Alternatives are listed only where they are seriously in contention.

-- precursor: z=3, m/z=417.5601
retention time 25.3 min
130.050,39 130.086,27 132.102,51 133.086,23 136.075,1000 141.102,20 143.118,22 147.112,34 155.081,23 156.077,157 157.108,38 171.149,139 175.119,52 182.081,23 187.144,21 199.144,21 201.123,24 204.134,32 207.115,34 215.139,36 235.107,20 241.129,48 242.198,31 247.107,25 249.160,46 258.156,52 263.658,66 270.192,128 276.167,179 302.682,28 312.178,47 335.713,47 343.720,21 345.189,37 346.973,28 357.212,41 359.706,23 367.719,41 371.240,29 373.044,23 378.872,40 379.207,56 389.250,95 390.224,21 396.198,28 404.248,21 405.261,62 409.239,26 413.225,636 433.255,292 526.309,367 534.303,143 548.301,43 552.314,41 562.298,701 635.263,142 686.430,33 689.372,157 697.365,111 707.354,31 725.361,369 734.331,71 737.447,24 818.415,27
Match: RLYEYITRH - 0.99
Mods: none; Formula: C57H87N17O15; Theoretical neutral mass: 1249.6568 Da; Precursor mass error: +1.4 ppm; From protein: DNA topoisomerase 3-beta-1 (TOP3B, O95985); Organism: Homo sapiens; Precursor neutral mass: 1249.658 Da; Residues the ladder does not order: R1-L2
Fragment ions:
130.050,39(?) 130.086,27(?) 132.102,51(?) 133.086,23(?) 136.075,1000(imm(Y)) 141.102,20(?) 143.118,22(?) 147.112,34(?) 155.081,23(?) 156.077,157(y1+) 157.108,38(?) 171.149,139(?) 175.119,52(?) 182.081,23(?) 187.144,21(internal-IT-CO) 199.144,21(?) 201.123,24(?) 204.134,32(?) 207.115,34(y3++) 215.139,36(internal-IT) 235.107,20(?) 241.129,48(?) 242.198,31(a2+) 247.107,25(?) 249.160,46(?) 258.156,52(internal-TR) 263.658,66(y4++) 270.192,128(b2+) 276.167,179(?) 302.682,28(?) 312.178,47(y2+) 335.713,47(?) 343.720,21(?) 345.189,37(y5++) 346.973,28(?) 357.212,41(?) 359.706,23(?) 367.719,41(?) 371.240,29(internal-ITR) 373.044,23(?) 378.872,40(?) 379.207,56(?) 389.250,95(?) 390.224,21(?) 396.198,28(y3-NH3+) 404.248,21(?) 405.261,62(a3+) 409.239,26(?) 413.225,636(y3+) 433.255,292(b3+) 526.309,367(y4+) 534.303,143(a4+) 548.301,43(b8++) 552.314,41(?) 562.298,701(b4+) 635.263,142(?) 686.430,33(?) 689.372,157(y5+) 697.365,111(a5+) 707.354,31(b5-H2O+) 725.361,369(b5+) 734.331,71(?) 737.447,24(?) 818.415,27(y6+)

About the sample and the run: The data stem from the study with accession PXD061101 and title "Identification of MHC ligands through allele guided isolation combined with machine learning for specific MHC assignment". The sample was sourced from Homo sapiens. Sample details: strain: LP-1; material: cell line MHC class I immunopeptides; extract: sequential acetonitrile elution (mix). Digestion: none; peptides measured without protease treatment. Acquisition: HCD on Q Exactive.